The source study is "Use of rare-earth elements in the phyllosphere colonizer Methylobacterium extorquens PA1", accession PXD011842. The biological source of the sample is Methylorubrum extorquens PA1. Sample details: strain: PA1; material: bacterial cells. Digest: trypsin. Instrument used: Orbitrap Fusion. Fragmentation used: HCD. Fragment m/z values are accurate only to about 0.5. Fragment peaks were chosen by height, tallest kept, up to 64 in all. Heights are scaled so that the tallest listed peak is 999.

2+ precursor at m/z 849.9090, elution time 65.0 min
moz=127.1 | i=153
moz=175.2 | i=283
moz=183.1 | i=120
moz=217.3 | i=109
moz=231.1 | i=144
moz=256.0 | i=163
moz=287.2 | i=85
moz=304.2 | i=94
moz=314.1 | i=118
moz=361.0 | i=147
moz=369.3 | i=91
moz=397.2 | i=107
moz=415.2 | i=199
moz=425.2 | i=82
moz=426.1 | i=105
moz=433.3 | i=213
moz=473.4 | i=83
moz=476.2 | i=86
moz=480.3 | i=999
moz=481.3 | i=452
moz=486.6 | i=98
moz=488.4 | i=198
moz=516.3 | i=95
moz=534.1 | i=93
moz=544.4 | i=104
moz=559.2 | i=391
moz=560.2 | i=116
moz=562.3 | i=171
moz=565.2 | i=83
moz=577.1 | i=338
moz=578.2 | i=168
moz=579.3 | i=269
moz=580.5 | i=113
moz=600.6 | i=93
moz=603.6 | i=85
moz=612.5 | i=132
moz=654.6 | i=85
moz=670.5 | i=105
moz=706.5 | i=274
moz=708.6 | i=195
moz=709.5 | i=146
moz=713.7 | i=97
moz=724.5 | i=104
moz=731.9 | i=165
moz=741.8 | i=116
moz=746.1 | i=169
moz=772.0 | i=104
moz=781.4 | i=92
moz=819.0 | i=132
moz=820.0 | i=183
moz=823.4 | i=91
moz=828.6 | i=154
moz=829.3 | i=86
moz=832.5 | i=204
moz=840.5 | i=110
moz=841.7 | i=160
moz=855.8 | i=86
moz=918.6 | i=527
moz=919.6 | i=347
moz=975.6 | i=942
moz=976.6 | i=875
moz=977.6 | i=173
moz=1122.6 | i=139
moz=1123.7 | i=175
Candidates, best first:
* [+43.0058]-TESDTFGPIEVPAHR | very likely
Modifications: carbamylation on the N-terminus | Molecular formula: C73H111N21O26 | Precursor error: +1.5 ppm | Matched intensity: 46% | Backbone bonds with an ion: 10 of 14 | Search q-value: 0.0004 | From protein: Fumarate hydratase class II (fumC, A0AAX3W8Y6) | Stretches of unproven order: T1-E2, P8-I9, P12-H14
Assigned peaks:
175.2  y1
256.0  b2-H2O
361.0  b3
476.2  b4
480.3  y4
488.4  y9^2
559.2  b5-H2O
560.2  b5-H2O 13C
577.1  b5
578.2  b5 13C
579.3  y5
580.5  y5 13C
612.5  y11^2
708.6  y6
713.7  y13^2
781.4  b7
918.6  y8
919.6  y8 13C
975.6  y9
1122.6  y10